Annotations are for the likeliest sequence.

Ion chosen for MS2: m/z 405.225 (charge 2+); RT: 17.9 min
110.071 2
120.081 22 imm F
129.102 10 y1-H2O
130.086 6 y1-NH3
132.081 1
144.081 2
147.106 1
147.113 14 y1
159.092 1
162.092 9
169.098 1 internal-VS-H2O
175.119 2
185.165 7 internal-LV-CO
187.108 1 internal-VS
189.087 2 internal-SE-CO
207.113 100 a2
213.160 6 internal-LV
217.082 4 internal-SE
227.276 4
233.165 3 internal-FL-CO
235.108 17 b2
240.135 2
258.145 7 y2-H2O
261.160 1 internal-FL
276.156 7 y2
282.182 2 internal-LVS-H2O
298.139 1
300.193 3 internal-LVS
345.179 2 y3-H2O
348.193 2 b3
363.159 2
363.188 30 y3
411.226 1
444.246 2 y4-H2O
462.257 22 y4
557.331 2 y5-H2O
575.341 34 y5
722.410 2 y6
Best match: SFLVSEK
Confidence: 0.99
Formula: C37H60N8O12 | Intensity explained: 92% | Bonds covered: 6 of 6

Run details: The peptides result from digestion with trypsin. Fragmentation = HCD.